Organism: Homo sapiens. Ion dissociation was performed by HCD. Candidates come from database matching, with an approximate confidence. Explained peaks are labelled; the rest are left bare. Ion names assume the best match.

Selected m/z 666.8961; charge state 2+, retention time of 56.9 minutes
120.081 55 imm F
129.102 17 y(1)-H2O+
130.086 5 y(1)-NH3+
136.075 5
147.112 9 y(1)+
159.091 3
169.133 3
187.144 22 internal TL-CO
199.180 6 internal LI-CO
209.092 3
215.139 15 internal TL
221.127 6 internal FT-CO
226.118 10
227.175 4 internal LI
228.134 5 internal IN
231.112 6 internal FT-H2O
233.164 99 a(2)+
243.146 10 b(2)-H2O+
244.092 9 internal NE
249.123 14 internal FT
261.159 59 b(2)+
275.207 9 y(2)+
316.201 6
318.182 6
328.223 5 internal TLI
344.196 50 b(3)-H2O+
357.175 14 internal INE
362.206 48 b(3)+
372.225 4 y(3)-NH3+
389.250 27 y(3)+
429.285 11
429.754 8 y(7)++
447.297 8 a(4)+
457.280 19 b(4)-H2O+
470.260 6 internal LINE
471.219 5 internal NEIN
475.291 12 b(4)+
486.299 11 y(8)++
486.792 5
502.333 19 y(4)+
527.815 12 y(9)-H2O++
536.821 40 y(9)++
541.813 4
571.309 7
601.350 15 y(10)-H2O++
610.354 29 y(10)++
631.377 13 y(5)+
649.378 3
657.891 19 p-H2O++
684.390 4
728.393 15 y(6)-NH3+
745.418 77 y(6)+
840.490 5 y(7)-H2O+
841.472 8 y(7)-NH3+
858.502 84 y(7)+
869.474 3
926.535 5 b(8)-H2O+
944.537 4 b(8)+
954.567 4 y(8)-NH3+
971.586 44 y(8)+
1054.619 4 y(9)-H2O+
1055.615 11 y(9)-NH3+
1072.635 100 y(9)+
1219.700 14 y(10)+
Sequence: IFTLINEINKK 0.99
Chemical formula: C62H105N15O17; Taxon: Homo sapiens; Measured neutral mass: 1331.778 Da